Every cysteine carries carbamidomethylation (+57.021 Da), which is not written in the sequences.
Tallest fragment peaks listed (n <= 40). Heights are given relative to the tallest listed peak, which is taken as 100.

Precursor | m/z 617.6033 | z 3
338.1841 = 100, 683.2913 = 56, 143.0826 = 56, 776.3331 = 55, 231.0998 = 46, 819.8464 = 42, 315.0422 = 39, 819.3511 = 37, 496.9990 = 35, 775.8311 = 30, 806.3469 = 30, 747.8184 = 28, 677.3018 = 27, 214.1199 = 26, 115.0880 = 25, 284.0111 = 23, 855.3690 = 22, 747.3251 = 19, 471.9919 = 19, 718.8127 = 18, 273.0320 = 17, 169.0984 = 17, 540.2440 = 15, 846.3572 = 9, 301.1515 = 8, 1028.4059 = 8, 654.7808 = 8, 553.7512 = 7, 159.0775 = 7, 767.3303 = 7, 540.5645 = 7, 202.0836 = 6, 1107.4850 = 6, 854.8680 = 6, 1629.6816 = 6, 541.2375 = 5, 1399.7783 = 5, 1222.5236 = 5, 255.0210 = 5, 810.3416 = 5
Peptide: AAASGGAGSDNSVEHSDYR
Est. probability: 99%
Modifications: none | Precursor mass error: +2.9 ppm | Matched intensity: 66% | Bonds covered: 12 of 18 | Protein match: Pre-B-cell leukemia transcription factor 1 (PBX1, P40424) | Position in protein: 133-151 | Order not fixed by the main ion series: S9-D10, N11-V13, S16-D17, Y18-R19
Labelled peaks:
y2	338.1841
y12++	683.2913
b2	143.0826
y15++ iso1	776.3331
y16++ iso1	819.8464
y16++	819.3511
y15++	775.8311
y6	806.3469
y5	677.3018
b3	214.1199
a2	115.0880
y14++	747.3251
y13++	718.8127
y4	540.2440
y17-NH3++	846.3572
b4	301.1515
y11++	654.7808
y9++	553.7512
internal AS	159.0775
internal NS	202.0836
y17++	854.8680
y16-H2O++	810.3416

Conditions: The sample comes from Homo sapiens. The spectra were recorded with HCD fragmentation.